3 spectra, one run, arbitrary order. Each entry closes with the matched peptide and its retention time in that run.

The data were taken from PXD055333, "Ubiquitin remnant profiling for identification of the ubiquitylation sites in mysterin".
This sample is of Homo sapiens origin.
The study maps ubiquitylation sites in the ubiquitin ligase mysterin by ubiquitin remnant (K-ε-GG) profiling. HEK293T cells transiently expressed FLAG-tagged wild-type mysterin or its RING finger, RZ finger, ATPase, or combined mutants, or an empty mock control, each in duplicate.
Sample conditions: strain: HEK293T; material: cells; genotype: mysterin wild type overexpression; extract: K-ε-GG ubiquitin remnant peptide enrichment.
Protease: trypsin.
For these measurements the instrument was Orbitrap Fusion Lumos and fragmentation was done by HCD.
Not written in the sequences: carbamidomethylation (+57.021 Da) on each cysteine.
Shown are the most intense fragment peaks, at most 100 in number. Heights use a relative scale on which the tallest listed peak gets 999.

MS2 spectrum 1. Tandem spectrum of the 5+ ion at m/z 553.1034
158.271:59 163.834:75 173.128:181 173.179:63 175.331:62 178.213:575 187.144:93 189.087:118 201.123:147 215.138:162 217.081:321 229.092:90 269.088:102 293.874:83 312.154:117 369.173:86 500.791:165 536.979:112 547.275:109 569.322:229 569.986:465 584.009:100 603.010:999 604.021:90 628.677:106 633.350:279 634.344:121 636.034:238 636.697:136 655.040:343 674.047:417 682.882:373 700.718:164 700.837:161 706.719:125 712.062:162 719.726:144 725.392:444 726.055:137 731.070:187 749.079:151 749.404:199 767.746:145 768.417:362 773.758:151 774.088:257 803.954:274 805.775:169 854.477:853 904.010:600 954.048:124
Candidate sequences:
* ISELGAGNGGVVTK[+114.0429]VQHRPSGLIMAR: 99%
Ion assignments: 500.791 (y(9)(2+)), 569.322 (y(10)(2+)), 633.350 (y(11)(2+)), 682.882 (y(12)(2+)), 803.954 (y(13)(2+)), 854.477 (y(14)(2+)), 569.986 (y(14)(3+)), 904.010 (y(15)(2+)), 603.010 (y(15)(3+)), 636.034 (y(16)(3+)), 655.040 (y(17)(3+)), 674.047 (y(18)(3+)), 712.062 (y(19)(3+)), 731.070 (y(20)(3+)), 773.758 (y(22)(3+)), 201.123 (b(2)), 312.154 (b(3)-18), 173.128 (a(2)), 189.087 (int. SE-28), 217.081 (int. SE), 229.092 (int. GNG), 774.088 (y(22)(3+) M+1)
Elution time: 60.0 minutes

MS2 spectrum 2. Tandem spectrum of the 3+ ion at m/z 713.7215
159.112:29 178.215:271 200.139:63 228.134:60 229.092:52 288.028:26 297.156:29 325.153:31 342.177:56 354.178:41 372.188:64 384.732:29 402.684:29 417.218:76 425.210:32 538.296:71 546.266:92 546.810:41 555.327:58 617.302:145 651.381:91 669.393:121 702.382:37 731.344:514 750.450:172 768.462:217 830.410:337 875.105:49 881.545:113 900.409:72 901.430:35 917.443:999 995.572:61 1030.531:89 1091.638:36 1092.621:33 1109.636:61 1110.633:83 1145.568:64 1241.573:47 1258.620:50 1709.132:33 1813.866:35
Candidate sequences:
* EK[+114.0429]ALIVLNNLSVNAENQR: 99%
Ion assignments: 417.218 (y(3)), 546.266 (y(4)), 617.302 (y(5)), 731.344 (y(6)), 830.410 (y(7)), 917.443 (y(8)), 1030.531 (y(9)), 1258.620 (y(11)), 372.188 (b(2)), 669.393 (b(5)), 768.462 (b(6)), 384.732 (b(6)(2+)), 881.545 (b(7)), 995.572 (b(8)), 1109.636 (b(9)), 555.327 (b(9)(2+)), 900.409 (y(8)-17), 1241.573 (y(11)-17), 354.178 (b(2)-18), 425.210 (b(3)-18), 538.296 (b(4)-18), 651.381 (b(5)-18), 750.450 (b(6)-18), 1091.638 (b(9)-18), 1092.621 (b(9)-17), 546.810 (b(9)-17(2+)), 200.139 (int. LN-28), 228.134 (int. LN), 229.092 (int. NN), 342.177 (int. LNN), 1110.633 (b(9) M+1)
Elution time: 70.9 minutes

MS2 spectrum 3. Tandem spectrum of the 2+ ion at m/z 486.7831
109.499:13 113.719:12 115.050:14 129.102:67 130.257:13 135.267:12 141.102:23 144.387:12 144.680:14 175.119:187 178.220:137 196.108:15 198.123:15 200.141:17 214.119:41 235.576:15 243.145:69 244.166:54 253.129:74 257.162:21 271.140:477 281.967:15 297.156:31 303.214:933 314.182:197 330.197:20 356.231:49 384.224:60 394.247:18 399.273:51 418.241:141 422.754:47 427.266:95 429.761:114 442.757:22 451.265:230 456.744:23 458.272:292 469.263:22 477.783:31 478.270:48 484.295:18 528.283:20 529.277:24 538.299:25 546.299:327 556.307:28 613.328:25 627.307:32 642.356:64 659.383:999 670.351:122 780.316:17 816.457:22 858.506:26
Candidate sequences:
* NKALANSVR: 95%
Ion assignments: 175.119 (y(1)), 546.299 (y(5)), 659.383 (y(6)), 330.197 (y(6)(2+)), 429.761 (y(8)(2+)), 243.145 (b(2)), 314.182 (b(3)), 427.266 (b(4)), 257.162 (y(2)-17), 528.283 (y(5)-18), 529.277 (y(5)-17), 642.356 (y(6)-17), 297.156 (b(3)-17), 399.273 (a(4)), 478.270 (precursor-17(2+)), 200.141 (int. KA)
Elution time: 17.2 minutes